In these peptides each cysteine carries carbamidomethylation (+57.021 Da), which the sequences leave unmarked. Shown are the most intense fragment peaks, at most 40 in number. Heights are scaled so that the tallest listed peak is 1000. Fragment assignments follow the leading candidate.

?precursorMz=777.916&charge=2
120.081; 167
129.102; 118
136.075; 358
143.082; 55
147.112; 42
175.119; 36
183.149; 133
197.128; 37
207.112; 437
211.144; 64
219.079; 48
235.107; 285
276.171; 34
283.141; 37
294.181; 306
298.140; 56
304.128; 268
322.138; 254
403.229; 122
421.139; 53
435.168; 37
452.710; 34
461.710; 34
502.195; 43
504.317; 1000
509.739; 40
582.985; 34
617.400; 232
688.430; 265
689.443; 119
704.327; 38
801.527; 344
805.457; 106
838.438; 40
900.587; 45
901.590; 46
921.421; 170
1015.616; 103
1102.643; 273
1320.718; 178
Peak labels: 147.112 (y_1 +K) | 294.181 (y_2 +F) | 504.317 (y_4 +PI) | 617.400 (y_5 +L) | 688.430 (y_6 +A) | 801.527 (y_7 +L) | 900.587 (y_8 +V) | 1015.616 (y_9 +D) | 1102.643 (y_10 +S) | 1320.718 (y_12 +SM) | 235.107 (b_2 +AY) | 322.138 (b_3 +S) | 129.102 (y_1-H2O) | 276.171 (y_2-H2O) | 304.128 (b_3-H2O) | 435.168 (b_4-H2O) | 207.112 (a_2) | 183.149 (internal LP-CO) | 211.144 (internal LP) | 219.079 (internal SM) | 421.139 (internal SMSD) | 120.081 (imm(F)) | 136.075 (imm(Y)) | 901.590 (y_8 13C)
Shortlist:
#1 AYSMSDVLALPIFK, probability 99%
Modified residues: none
Molecular formula: C73H115N15O20S
Theoretical neutral mass: 1553.8164 Da
Intensity explained: 84%
Precursor neutral mass: 1553.817 Da
Order not shown by the fragments: A1-Y2, P11-I12

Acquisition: Sample: Homo sapiens. Sample details: strain: K562; treatment: none (nuclear proteome); extract: nuclear extract, FASP digest; method: label-free, SAX fractionation; fraction: SAX pH 3. The fragmentation method was HCD.